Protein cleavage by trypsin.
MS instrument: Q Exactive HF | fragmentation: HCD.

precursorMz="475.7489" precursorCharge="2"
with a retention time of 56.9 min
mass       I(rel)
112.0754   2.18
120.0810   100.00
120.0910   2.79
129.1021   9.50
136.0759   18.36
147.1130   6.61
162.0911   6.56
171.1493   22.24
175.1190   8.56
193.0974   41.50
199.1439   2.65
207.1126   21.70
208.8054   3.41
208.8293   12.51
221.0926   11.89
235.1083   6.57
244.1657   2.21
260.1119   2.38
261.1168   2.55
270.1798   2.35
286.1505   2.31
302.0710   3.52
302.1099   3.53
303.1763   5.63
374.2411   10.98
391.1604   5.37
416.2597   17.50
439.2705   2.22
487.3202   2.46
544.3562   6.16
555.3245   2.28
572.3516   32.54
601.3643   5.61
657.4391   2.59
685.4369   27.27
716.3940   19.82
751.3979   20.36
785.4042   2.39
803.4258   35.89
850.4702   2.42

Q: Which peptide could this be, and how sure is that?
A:
  FSDNINLK	high

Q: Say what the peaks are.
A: y1+ (147.1130), y3+ (374.2411), y4+ (487.3202), y4++ (244.1657), y5+ (601.3643), y6+ (716.3940), y7+ (803.4258), b2+ (235.1083), y1-H2O+ (129.1021), a2+ (207.1126), imm F (120.0810)

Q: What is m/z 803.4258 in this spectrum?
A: The ion at m/z 803.4258 is y7+, corresponding to the last 7 residues (SDNINLK), charge 1+.

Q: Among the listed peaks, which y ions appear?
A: y1, y3, y4, y5, y6 and y7.